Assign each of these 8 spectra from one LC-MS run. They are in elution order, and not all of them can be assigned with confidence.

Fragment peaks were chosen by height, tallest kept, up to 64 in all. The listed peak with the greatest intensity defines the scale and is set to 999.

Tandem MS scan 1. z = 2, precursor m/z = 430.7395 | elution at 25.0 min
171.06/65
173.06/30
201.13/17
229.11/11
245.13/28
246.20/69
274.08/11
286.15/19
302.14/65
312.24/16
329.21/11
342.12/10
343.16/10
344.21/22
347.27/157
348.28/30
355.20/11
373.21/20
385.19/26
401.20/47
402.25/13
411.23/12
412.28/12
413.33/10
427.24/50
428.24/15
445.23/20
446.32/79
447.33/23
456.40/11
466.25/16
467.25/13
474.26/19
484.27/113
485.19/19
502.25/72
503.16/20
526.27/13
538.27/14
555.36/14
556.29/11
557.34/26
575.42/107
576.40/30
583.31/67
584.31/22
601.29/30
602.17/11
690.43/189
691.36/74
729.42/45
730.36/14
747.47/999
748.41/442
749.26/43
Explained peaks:
ion	m/z
y2	246.20
y3	347.27
y4	446.32
y5	575.42
y6	690.43
y7	747.47
b2	171.06
y5-H2O	557.34
y7-H2O	729.42
y4 M+1	447.33
y5 M+1	576.40
y6 M+1	691.36
y7 M+1	748.41
Proposed sequence: IGDEVTVK
Confidence in the match: 95%
Precursor error: -0.8 ppm
Precursor neutral mass: 859.464 Da

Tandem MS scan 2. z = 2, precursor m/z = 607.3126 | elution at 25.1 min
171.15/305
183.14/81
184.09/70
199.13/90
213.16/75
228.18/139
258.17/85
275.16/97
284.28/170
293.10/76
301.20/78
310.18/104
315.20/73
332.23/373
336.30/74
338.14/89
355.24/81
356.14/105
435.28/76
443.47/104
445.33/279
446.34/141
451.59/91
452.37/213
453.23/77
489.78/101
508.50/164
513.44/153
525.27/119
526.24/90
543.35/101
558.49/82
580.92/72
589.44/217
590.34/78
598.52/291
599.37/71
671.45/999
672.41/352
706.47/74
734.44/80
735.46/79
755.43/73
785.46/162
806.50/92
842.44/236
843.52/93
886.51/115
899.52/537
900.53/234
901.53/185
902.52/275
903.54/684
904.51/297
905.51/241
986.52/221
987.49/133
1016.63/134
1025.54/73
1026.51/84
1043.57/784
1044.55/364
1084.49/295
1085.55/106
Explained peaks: -
Proposed sequence: no confident match
Precursor neutral mass: 1212.611 Da

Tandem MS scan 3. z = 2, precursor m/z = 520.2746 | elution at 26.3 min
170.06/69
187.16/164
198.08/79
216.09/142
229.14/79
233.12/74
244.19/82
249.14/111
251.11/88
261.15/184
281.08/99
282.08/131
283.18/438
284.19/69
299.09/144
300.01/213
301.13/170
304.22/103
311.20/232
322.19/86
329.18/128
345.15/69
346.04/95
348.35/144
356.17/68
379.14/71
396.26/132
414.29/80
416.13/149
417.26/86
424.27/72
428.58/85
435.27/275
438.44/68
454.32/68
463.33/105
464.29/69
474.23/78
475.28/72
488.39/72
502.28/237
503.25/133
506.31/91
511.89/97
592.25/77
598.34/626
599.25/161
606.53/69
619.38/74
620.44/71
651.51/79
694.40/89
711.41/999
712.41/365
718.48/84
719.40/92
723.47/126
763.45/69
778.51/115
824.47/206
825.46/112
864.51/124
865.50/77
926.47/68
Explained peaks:
ion	m/z
y2	261.15
y3	348.35
y4	435.27
y5	598.34
y6	711.41
y6++	356.17
y7	824.47
y8++	463.33
b3	216.09
b4	329.18
y2-NH3	244.19
y6-NH3	694.40
y8-H2O++	454.32
b3-H2O	198.08
b4-H2O	311.20
b5-H2O	424.27
a5	414.29
y5 M+1	599.25
y6 M+1	712.41
y7 M+1	825.46
Proposed sequence: GGTILYSSNK
Confidence in the match: 98%
Precursor error: +0.1 ppm
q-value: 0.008
Precursor neutral mass: 1038.535 Da

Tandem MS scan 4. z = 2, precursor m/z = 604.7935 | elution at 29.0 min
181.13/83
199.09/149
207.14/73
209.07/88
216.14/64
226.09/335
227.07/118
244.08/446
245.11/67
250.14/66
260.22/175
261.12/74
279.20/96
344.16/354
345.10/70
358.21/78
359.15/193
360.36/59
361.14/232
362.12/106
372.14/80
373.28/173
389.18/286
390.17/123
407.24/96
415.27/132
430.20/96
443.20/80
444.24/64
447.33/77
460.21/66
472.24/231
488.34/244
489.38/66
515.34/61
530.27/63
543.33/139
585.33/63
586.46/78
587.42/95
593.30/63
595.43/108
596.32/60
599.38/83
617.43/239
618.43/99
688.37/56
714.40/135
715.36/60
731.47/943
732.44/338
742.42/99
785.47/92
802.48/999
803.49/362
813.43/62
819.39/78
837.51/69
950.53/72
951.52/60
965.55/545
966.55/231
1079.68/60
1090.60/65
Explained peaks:
ion	m/z
y2	260.22
y3	373.28
y4	488.34
y5	617.43
y6	731.47
y7	802.48
y8	965.55
y9	1079.68
b2	244.08
b3	407.24
y5-H2O	599.38
y6-NH3	714.40
y7-NH3	785.47
b2-H2O	226.09
b3-H2O	389.18
b4-H2O	460.21
b7-NH3	819.39
a2	216.14
y4 M+1	489.38
y5 M+1	618.43
y6-NH3 M+1	715.36
y6 M+1	732.44
y7 M+1	803.49
y8 M+1	966.55
Proposed sequence: ENYANEDLIK
Confidence in the match: 99%
Precursor error: +0.3 ppm
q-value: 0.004
Precursor neutral mass: 1207.572 Da

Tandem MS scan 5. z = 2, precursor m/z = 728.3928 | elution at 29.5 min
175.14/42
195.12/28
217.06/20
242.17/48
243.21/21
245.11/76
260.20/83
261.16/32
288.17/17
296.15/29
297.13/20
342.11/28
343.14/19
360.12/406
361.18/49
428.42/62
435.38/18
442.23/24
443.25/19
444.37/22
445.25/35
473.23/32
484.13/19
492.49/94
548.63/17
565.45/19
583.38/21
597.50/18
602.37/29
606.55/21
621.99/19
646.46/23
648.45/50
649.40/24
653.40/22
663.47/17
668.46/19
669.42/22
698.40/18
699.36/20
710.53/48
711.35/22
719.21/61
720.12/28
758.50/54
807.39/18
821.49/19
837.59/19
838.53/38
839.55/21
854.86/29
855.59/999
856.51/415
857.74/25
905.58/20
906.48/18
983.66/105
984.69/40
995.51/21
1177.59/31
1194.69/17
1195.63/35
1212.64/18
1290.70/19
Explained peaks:
ion	m/z
y1	175.14
y5	602.37
y7	758.50
y8	855.59
y8++	428.42
y9	983.66
y9++	492.49
y11++	606.55
b2	245.11
b3	360.12
b4	473.23
b6	698.40
y8-NH3	838.53
b3-H2O	342.11
b5-H2O	583.38
a2	217.06
a4	445.25
b3 M+1	361.18
y8-NH3 M+1	839.55
y8 M+1	856.51
y9 M+1	984.69
Proposed sequence: DEDLKPGVNTLVR
Confidence in the match: 95%
Precursor error: -1.3 ppm
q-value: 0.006
Precursor neutral mass: 1454.771 Da

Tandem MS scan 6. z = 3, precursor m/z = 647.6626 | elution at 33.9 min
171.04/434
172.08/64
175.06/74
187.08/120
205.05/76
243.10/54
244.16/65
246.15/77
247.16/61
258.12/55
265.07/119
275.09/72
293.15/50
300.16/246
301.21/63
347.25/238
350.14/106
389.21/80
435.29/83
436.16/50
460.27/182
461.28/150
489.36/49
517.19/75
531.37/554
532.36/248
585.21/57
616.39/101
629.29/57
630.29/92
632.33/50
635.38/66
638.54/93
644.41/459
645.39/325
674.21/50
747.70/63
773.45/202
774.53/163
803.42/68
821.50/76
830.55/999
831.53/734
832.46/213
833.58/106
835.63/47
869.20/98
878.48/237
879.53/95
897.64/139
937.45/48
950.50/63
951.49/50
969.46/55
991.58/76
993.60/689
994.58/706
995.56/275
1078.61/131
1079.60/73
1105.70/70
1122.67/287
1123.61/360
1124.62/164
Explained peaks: -
Proposed sequence: unidentified
Precursor neutral mass: 1939.966 Da

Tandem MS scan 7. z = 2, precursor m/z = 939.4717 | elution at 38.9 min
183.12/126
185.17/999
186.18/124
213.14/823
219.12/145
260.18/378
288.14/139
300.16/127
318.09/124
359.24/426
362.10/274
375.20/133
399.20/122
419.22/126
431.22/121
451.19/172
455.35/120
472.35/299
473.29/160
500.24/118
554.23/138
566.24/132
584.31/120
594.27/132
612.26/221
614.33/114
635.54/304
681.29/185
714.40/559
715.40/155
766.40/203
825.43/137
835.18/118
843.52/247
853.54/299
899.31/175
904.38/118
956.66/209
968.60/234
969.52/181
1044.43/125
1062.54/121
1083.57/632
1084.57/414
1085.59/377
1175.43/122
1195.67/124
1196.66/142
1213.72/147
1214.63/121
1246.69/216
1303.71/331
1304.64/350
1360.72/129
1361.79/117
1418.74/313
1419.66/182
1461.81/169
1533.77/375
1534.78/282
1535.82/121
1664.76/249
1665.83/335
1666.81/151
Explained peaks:
ion	m/z
y6	714.40
y7	843.52
y8	956.66
y9	1085.59
y10	1213.72
y11	1360.72
y12	1461.81
b3	288.14
y7-H2O	825.43
y10-H2O	1195.67
y10-NH3	1196.66
b2-H2O	183.12
b4-H2O	399.20
b5-H2O	500.24
b8-H2O	904.38
y2 or a3	260.18
y6 M+1	715.40
y10 M+1	1214.63
y11 M+1	1361.79
Proposed sequence: SLSETFQEIEPEDLIK
Confidence in the match: 98%
Precursor error: -0.9 ppm
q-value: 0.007
Precursor neutral mass: 1876.929 Da

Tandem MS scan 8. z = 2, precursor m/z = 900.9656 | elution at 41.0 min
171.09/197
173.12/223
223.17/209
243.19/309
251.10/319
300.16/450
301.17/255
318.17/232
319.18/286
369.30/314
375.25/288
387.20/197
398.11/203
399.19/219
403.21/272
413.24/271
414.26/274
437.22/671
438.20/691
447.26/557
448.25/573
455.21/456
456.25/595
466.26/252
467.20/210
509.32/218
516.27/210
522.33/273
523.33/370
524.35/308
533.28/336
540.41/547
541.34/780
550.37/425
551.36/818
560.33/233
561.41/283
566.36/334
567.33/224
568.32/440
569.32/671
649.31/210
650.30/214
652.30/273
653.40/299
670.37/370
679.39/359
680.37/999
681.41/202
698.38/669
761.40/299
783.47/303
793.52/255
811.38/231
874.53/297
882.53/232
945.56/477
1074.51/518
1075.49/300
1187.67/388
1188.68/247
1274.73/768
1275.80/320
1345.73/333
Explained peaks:
ion	m/z
y3	375.25
y6	761.40
y7	874.53
y8	945.56
y9	1074.51
y10	1187.67
y11	1274.73
y12	1345.73
b5	456.25
b5-H2O	438.20
b6-H2O	509.32
a2	173.12
y9 M+1	1075.49
y10 M+1	1188.68
y11 M+1	1275.80
Proposed sequence: SLGPTASLEALEQELDK
Confidence in the match: 99%
Precursor error: +0.8 ppm
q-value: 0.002
Precursor neutral mass: 1799.917 Da

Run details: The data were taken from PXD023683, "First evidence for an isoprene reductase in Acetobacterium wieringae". The sample: organism: enrichment culture (Acetobacterium wieringae and Comamonas sp.); material: cells; medium: H2/bicarbonate minimal medium; treatment: no isoprene; time: 10 days. Proteolysis: trypsin. Mass spectrometer: Orbitrap Fusion Lumos. Fragmentation method: HCD. Fragment tolerance: 0.5 m/z.